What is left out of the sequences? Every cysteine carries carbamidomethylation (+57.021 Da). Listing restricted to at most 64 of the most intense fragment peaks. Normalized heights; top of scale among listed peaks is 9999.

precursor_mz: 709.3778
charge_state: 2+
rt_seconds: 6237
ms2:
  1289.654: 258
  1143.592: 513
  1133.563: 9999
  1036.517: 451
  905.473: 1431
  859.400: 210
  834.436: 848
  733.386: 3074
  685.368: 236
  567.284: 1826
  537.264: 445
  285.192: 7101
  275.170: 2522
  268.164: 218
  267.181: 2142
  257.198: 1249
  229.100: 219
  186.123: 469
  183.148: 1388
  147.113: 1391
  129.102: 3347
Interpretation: KGVPMATPVFDGAK
Match probability: 99%
Chemical formula: C64H104N16O18S; Calculated mass: 1416.7435 Da; Intensity explained: 96%; Bonds covered: 10 of 13; Protein match: DNA-directed RNA polymerase subunit beta (rpoB, Q88QP2); Species: Pseudomonas putida; Observed mass: 1416.741 Da; Residues the ladder does not order: P8-V9, F10-D11, G12-A13
Fragment ions: 129.102 y1-H2O | 147.113 y1 | 186.123 b2 | 229.100 PM internal | 257.198 a3 | 267.181 b3-H2O | 268.164 b3-NH3 | 275.170 y3 | 285.192 b3 | 537.264 y5 | 567.284 y11²⁺ | 685.368 b7 | 733.386 y7 | 834.436 y8 | 905.473 y9 | 1036.517 y10 | 1133.563 y11 | 1143.592 b11 | 1289.654 y13

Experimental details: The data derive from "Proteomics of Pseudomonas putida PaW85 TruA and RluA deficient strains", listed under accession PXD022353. organism=Pseudomonas putida KT2440. Experimental condition: strain: PaW85 (KT2440 isogenic); material: whole cells; genotype: wild type; medium: M9 glucose + casamino acids; time: mid-log phase. Enzyme: trypsin. The instrument was LTQ Orbitrap XL.